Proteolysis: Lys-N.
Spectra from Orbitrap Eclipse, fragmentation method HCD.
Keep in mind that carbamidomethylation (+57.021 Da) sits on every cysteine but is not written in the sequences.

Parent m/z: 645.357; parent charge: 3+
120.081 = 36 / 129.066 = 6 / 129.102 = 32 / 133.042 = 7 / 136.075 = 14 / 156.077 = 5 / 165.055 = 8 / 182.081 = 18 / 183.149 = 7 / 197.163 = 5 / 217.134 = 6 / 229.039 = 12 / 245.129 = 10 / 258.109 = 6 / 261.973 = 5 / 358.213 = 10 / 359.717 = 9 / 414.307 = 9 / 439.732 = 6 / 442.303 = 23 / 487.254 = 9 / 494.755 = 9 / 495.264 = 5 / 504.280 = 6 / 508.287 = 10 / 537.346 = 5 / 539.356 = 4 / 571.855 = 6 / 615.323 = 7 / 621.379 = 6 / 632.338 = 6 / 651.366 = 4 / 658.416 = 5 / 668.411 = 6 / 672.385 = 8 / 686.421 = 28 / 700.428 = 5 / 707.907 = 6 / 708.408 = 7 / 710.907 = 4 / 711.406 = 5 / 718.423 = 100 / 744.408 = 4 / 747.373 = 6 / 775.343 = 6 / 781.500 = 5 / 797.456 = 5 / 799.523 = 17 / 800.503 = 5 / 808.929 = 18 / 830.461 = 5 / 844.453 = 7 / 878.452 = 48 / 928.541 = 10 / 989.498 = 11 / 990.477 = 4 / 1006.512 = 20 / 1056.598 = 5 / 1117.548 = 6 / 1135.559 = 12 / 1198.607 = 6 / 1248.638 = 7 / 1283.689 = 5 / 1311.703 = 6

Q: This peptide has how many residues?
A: Peptide length = 16 residues.

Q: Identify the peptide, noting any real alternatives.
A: KITVPFLEQCPIRGLY [0.99]

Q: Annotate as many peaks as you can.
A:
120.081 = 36 imm(F) / 129.066 = 6 none / 129.102 = 32 none / 133.042 = 7 imm(C(cam)) / 136.075 = 14 imm(Y) / 156.077 = 5 none / 165.055 = 8 none / 182.081 = 18 y1 / 183.149 = 7 none / 197.163 = 5 none / 217.134 = 6 internal PF-CO / 229.039 = 12 none / 245.129 = 10 internal PF / 258.109 = 6 internal EQ / 261.973 = 5 none / 358.213 = 10 internal PFL / 359.717 = 9 y6^2 / 414.307 = 9 a4 / 439.732 = 6 y7^2 / 442.303 = 23 b4 / 487.254 = 9 internal PFLE / 494.755 = 9 none / 495.264 = 5 none / 504.280 = 6 none / 508.287 = 10 y4 / 537.346 = 5 internal PIRGL / 539.356 = 4 b5 / 571.855 = 6 none / 615.323 = 7 none / 621.379 = 6 y5 / 632.338 = 6 none / 651.366 = 4 none / 658.416 = 5 none / 668.411 = 6 b6-H2O / 672.385 = 8 none / 686.421 = 28 b6 / 700.428 = 5 none / 707.907 = 6 none / 708.408 = 7 none / 710.907 = 4 none / 711.406 = 5 none / 718.423 = 100 y6 / 744.408 = 4 none / 747.373 = 6 none / 775.343 = 6 internal PFLEQC / 781.500 = 5 b7-H2O / 797.456 = 5 none / 799.523 = 17 none / 800.503 = 5 none / 808.929 = 18 none / 830.461 = 5 none / 844.453 = 7 none / 878.452 = 48 y7 / 928.541 = 10 b8 / 989.498 = 11 y8-NH3 / 990.477 = 4 none / 1006.512 = 20 y8 / 1056.598 = 5 b9 / 1117.548 = 6 y9-H2O / 1135.559 = 12 y9 / 1198.607 = 6 b10-H2O / 1248.638 = 7 y10 / 1283.689 = 5 none / 1311.703 = 6 none

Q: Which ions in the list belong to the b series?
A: b4, b5, b6, b8 and b9.

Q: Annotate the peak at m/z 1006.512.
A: mz=1006.512; ion=y8; description=the last 8 residues (QCPIRGLY), charge 1+